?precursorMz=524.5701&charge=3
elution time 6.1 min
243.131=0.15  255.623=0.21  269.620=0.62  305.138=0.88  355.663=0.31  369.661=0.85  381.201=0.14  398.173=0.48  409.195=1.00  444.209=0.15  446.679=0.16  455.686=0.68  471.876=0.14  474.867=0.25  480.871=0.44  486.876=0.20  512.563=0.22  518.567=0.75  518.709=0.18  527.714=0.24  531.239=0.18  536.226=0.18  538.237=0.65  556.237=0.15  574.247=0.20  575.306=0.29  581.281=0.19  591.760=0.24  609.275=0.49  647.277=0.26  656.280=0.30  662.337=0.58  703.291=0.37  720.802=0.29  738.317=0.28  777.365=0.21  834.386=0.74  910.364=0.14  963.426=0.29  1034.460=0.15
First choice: RDHEAEGDSGKEEL
Match confidence: almost certain
Bond coverage: 11 of 13
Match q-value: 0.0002
Source protein: Endoplasmic reticulum resident protein 27 (Erp27, Q9D8U3)
Position in protein: 259-272
Protein's organism: Mus musculus
Neutral mass: 1570.688 Da
Order not shown by the fragments: R1-H3
Peak labels: {"b3+": 409.195, "b5++": 305.138, "b6++": 369.661, "precursor-H2O+++": 518.567, "y8+": 834.386, "b8++": 455.686, "b4+": 538.237, "b4++": 269.620, "y6+": 662.337, "b5+": 609.275, "b7++": 398.173, "b12++": 656.280, "y5+": 575.306, "y9+": 963.426, "b13++": 720.802, "b6+": 738.317, "b12-H2O++": 647.277, "b10++": 527.714, "b11++": 591.760, "y7+": 777.365, "a5+": 581.281, "b10-H2O++": 518.709, "b8-H2O++": 446.679, "y10+": 1034.460, "int(GKEE)": 444.209, "y2-H2O+": 243.131, "b8+": 910.364, "a3+": 381.201}

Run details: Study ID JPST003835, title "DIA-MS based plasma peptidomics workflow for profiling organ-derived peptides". The sample was obtained from Mus musculus. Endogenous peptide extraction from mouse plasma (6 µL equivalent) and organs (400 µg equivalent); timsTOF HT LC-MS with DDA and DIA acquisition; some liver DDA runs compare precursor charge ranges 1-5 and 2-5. Conditions of this sample: material: pancreas; extract: endogenous peptide extract. No protease was used to prepare these peptides. The mass spectrometer used for acquisition was timsTOF HT.